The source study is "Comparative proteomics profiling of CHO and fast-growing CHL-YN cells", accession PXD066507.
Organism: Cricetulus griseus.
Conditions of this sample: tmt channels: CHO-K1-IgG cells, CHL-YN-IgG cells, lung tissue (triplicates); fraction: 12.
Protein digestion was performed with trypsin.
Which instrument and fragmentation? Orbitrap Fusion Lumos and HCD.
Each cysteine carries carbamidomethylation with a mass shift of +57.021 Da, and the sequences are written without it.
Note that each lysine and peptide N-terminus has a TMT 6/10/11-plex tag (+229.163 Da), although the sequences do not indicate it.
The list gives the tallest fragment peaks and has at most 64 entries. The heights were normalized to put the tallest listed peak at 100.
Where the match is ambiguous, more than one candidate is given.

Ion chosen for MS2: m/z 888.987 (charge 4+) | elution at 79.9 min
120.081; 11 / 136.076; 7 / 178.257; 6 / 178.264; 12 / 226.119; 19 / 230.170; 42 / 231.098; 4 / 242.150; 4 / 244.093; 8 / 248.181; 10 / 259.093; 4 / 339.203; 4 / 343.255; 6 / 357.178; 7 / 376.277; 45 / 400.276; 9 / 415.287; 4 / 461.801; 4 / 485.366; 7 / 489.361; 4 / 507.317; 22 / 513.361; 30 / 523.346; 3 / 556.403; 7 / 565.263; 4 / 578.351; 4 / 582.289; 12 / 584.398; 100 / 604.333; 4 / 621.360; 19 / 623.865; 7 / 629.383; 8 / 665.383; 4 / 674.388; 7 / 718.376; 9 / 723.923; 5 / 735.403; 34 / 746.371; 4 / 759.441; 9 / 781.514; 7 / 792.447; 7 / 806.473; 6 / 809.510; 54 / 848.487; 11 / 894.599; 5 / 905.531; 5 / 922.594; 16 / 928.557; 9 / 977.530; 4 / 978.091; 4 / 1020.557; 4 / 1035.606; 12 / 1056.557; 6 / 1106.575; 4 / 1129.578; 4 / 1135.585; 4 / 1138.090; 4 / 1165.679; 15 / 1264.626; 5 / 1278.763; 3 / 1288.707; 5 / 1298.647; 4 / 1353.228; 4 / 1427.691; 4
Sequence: LGLAPQIQDLYGKVDFTEEEINNMK (99%)
Modified residues: only the fixed ones
Formula: C151[13C]12H261N34[15N]3O48S
Intensity explained: 84%
Cleavages seen: 19 of 24
Neutral mass: 3551.919 Da
Stretches of unproven order: P5-Q6, Q8-D9, G12-K13, F16-E18
Peak identities:
120.081; 11 [imm F] / 136.076; 7 [imm Y] / 178.257; 6 [unknown] / 178.264; 12 [unknown] / 226.119; 19 [int(PQ)] / 230.170; 42 [intact tag] / 231.098; 4 [int(TE)] / 242.150; 4 [int(QI)] / 244.093; 8 [int(QD)] / 248.181; 10 [unknown] / 259.093; 4 [int(EE)] / 339.203; 4 [int(PQI)] / 343.255; 6 [b1] / 357.178; 7 [int(IQD)] / 376.277; 45 [y1] / 400.276; 9 [b2] / 415.287; 4 [int(GK)] / 461.801; 4 [unknown] / 485.366; 7 [a3] / 489.361; 4 [unknown] / 507.317; 22 [y2] / 513.361; 30 [b3] / 523.346; 3 [unknown] / 556.403; 7 [a4] / 565.263; 4 [unknown] / 578.351; 4 [int(YGK)] / 582.289; 12 [int(PQIQD)] / 584.398; 100 [b4] / 604.333; 4 [y3-NH3] / 621.360; 19 [y3] / 623.865; 7 [unknown] / 629.383; 8 [int(GKVD)] / 665.383; 4 [unknown] / 674.388; 7 [unknown] / 718.376; 9 [y4-NH3] / 723.923; 5 [unknown] / 735.403; 34 [y4] / 746.371; 4 [unknown] / 759.441; 9 [unknown] / 781.514; 7 [a6] / 792.447; 7 [unknown] / 806.473; 6 [unknown] / 809.510; 54 [b6] / 848.487; 11 [y5] / 894.599; 5 [a7] / 905.531; 5 [unknown] / 922.594; 16 [b7] / 928.557; 9 [b13^2] / 977.530; 4 [y6] / 978.091; 4 [b14^2] / 1020.557; 4 [unknown] / 1035.606; 12 [b15^2] / 1056.557; 6 [y14^2] / 1106.575; 4 [y7] / 1129.578; 4 [y15-NH3^2] / 1135.585; 4 [unknown] / 1138.090; 4 [y15^2] / 1165.679; 15 [b9] / 1264.626; 5 [unknown] / 1278.763; 3 [b10] / 1288.707; 5 [b19^2] / 1298.647; 4 [unknown] / 1353.228; 4 [b20^2] / 1427.691; 4 [unknown]